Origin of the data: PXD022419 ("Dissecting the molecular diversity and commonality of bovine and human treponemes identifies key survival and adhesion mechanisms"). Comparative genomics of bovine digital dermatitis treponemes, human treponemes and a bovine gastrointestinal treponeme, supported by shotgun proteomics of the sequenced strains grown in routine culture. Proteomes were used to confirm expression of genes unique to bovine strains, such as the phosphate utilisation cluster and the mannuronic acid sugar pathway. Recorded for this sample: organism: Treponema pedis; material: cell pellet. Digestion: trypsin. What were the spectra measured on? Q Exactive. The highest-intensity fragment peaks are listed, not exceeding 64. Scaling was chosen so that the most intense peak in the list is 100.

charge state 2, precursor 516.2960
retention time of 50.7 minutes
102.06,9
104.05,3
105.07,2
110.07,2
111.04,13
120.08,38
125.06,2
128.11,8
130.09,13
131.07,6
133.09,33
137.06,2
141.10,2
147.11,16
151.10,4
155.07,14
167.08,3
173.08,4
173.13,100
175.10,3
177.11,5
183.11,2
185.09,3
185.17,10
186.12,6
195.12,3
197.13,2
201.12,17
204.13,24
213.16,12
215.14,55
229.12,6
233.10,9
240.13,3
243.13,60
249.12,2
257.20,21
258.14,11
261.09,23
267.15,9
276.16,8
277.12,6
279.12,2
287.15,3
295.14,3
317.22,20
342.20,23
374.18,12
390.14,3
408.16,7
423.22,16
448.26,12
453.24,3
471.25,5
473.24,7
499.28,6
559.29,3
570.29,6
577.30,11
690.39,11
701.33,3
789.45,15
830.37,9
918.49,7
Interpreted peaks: 102.06 -> imm. E; 104.05 -> imm. M; 130.09 -> y1-NH3; 147.11 -> y1; 186.12 -> y2-H2O; 204.13 -> y2; 215.14 -> a2; 243.13 -> b2; 317.22 -> y3; 342.20 -> b3; 374.18 -> internal IEM; 448.26 -> y4; 471.25 -> internal EVIE; 473.24 -> internal VIEM; 559.29 -> y5-H2O; 577.30 -> y5; 690.39 -> y6; 789.45 -> y7
Peptide candidates:
1. IEVIEMLGK (99%)
PTMs: none
Chemical formula: C46H82N10O14S
Theoretical neutral mass: 1030.5733 Da
Matched intensity: 40%
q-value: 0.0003
Stretches of unproven order: I1-E2
Probable second peptide in the scan: SIEMFFEK (2+), giving 201.12 -> b2; 276.16 -> y2; 423.22 -> y3; 570.29 -> y4; 701.33 -> y5; 830.37 -> y6